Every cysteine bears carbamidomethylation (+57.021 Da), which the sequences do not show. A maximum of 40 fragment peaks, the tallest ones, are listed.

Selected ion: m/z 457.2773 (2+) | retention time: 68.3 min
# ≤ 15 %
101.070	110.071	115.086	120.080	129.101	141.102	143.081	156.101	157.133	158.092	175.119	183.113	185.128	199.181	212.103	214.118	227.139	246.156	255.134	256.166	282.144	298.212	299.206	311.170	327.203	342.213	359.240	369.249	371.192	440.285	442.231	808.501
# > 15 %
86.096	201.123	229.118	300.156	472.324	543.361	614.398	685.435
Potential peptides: {"DLAAALIAR": "99%"}
Mods: none | Intensity explained: 92% | Cleavages seen: 7 of 8 | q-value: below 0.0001 | From protein: NOL1/NOP2/sun family protein (TGME49_288530, S8EZR0) | Residues: 326-334 | Precursor neutral mass: 912.540 Da | Order taken from the database: D1-L2
Fragment ions: 86.096 -> Imm-L/I; 115.086 -> internal AA-CO; 143.081 -> internal AA; 157.133 -> internal LA-CO; 158.092 -> y1-NH3; 175.119 -> y1; 185.128 -> internal LA; 201.123 -> a2; 214.118 -> internal AAA; 229.118 -> b2; 246.156 -> y2; 256.166 -> internal LAA; 282.144 -> b3-H2O; 298.212 -> internal ALI; 300.156 -> b3; 327.203 -> internal LAAA; 342.213 -> y3-NH3; 359.240 -> y3; 369.249 -> internal AALI; 371.192 -> b4; 442.231 -> b5; 472.324 -> y4; 543.361 -> y5; 614.398 -> y6; 685.435 -> y7

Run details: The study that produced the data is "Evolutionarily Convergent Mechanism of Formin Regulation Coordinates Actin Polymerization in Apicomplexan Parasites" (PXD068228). Sample species: Toxoplasma gondii ME49. Conditions of this sample: strain: ME49; extract: in-gel tryptic digest. Proteins were subjected to digestion with trypsin. Note that the instrument was Orbitrap Eclipse.